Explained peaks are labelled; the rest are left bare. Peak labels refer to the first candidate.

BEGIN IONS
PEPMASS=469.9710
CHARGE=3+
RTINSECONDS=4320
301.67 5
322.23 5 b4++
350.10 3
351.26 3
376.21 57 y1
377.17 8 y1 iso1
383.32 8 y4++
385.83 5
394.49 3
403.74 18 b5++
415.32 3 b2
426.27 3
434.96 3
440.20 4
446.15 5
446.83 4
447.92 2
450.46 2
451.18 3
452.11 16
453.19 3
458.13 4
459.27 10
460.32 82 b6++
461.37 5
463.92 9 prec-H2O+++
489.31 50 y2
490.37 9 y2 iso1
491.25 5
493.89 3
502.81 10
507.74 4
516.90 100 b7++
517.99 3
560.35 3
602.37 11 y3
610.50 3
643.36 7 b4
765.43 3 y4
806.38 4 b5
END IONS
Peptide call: GK[+229.1629]VEYLLK[+229.1629] (prob. 99%)
PTMs: a TMT 6/10/11-plex tag on K2 and a TMT 6/10/11-plex tag on K8 | Molecular formula: C61[13C]8H116N12[15N]2O16 | Precursor error: +0.6 ppm | Matched intensity: 76% | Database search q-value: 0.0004 | From protein: Chromobox protein homolog 1 (CBX1, P83916) | Residues: 34-41 | Measured neutral mass: 1406.891 Da

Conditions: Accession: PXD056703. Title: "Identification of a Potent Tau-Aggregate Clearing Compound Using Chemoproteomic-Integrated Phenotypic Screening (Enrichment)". Sample: Homo sapiens. Live SH-SY5Y cells treated with probe (5 µM) ± competitor (25 µM) 30 min; lysis, CuAAC click to biotin-azide, MeOH/CHCl3 precipitation, reduction/alkylation, streptavidin enrichment, on-bead trypsin digestion, TMT labelling, fractionation; Orbitrap Fusion Lumos. Recorded for this sample: strain: SH-SY5Y; material: cell lysate; extract: streptavidin enrichment of probe-labelled proteins. Enzyme used for proteolysis: trypsin. The measurements used Orbitrap Fusion Lumos as the mass spectrometer and CID for fragmentation. Fragments were measured at unit resolution, so match them within 0.5 m/z.